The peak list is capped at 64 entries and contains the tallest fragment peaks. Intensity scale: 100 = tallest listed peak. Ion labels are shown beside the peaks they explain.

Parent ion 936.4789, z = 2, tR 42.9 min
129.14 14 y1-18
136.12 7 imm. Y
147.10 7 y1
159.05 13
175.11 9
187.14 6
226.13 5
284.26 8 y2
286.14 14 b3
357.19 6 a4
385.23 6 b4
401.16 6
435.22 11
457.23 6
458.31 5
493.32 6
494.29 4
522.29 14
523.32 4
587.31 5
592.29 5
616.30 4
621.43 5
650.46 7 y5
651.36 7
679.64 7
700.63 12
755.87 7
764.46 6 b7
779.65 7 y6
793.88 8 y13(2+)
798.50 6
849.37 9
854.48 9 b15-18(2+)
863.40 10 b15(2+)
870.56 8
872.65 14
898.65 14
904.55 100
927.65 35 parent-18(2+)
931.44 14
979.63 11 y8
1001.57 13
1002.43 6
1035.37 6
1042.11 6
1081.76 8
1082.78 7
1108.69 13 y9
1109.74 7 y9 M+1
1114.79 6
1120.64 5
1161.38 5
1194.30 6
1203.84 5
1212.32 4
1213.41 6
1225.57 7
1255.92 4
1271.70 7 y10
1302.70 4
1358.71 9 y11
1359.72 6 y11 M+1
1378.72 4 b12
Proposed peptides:
1) GLDVESYESLERPLHK, probability 0.99
Elemental formula: C82H130N22O28
Error: +0.4 ppm
Intensity explained: 33%
Cleavages seen: 11 of 15
Protein match: Inactive tyrosine-protein kinase PEAK1 (Peak1, Q69Z38)
Location: 1198-1213
Organism: Mus musculus
Observed mass: 1870.943 Da

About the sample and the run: Organism: Mus musculus. Conditions of this sample: strain: TX1072 female embryonic stem cell line or derived clone; material: embryonic stem cell nuclear extract; extract: anti-FLAG immunoprecipitation, on-bead digest. The enzyme used for digestion was trypsin. Acquisition details: instrument Orbitrap Fusion, fragmentation HCD. Fragment tolerance: 0.5 m/z.